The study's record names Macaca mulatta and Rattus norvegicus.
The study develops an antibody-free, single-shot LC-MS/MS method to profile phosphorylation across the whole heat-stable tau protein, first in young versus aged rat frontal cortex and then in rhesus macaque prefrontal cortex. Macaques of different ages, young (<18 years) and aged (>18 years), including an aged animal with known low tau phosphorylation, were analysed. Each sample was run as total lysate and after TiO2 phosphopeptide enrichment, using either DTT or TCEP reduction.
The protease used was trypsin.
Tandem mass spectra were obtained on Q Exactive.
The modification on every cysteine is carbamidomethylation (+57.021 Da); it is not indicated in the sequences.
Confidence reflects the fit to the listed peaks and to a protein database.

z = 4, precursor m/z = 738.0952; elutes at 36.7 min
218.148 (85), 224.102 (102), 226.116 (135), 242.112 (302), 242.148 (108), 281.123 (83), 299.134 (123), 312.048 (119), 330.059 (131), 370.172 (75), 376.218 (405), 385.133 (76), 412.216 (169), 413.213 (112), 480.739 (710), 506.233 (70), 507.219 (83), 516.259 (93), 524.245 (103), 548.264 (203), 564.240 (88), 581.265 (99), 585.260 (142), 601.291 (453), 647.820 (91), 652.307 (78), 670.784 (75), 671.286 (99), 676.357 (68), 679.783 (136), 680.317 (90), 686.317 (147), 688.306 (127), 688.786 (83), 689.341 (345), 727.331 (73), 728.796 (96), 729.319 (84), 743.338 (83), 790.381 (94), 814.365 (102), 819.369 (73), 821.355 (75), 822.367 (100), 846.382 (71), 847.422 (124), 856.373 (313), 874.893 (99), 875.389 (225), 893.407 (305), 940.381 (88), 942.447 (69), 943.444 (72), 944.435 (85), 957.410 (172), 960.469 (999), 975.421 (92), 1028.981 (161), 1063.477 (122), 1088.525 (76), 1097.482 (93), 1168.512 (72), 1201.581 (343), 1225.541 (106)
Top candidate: GPSGPQGPSGAP[+15.9949]GP[+15.9949]KGNSGEP[+15.9949]GAP[+15.9949]GNKGDTGAK 70%; something else 30%
Observed mass: 2948.352 Da
What each peak is: 960.47 (y10), 480.74 (y10++), 601.29 (y13++), 376.22 (y4), 1201.58 (y13), 893.41 (b11), 242.11 (b3), 875.39 (b11-H2O), 548.26 (y6), 412.22 (int(P[+15.9949]GP[+15.9949]K)), 1028.98 (y22++), 686.32 (y22+++), 585.26 (int(P[+15.9949]GNKGD)), 226.12 (int(PQ)), 847.42 (y9), 299.13 (b4), 1063.48 (b13), 413.21 (int(P[+15.9949]KGN)), 242.15 (int(P[+15.9949]K)), 524.25 (b6), 814.37 (y18-H2O++), 224.10 (b3-H2O), 822.37 (b10), 874.89 (b20++), 581.27 (b7), 516.26 (y11++), 564.24 (b7-NH3), 218.15 (y2), 729.32 (y16-NH3++), 507.22 (b6-NH3), 281.12 (b4-H2O), 1088.53 (y12), 370.17 (int(SGPQ)), 943.44 (y10-NH3), 506.23 (b6-H2O), 676.36 (y7)